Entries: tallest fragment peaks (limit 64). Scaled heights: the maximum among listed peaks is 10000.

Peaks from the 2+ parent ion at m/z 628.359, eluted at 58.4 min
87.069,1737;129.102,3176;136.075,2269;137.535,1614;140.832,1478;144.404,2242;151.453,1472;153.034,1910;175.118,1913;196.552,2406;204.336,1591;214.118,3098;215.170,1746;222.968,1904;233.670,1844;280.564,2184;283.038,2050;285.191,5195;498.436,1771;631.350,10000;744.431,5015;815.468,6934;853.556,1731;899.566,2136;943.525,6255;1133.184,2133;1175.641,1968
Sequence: VGGVQALGGTGALR (fairly confident, 90%)
Elemental formula: C53H94N18O17
Intensity explained: 47%
Backbone bonds with an ion: 6 of 13
From protein: Aspartate aminotransferase (GOT1, A0A671WT87)
Position in protein: 102-115
Residues the ladder does not order: V1-G3, G8-L13
Interpreted peaks:
129.102	a_2
175.118	y_1
214.118	b_3
631.350	y_7
744.431	y_8
815.468	y_9
943.525	y_10

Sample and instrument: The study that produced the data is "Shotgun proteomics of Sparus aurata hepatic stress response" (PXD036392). The material is from Sparus aurata. The sample: material: liver; trial: net handling; time: 45 days. Protein cleavage by trypsin. Instrument = Q Exactive.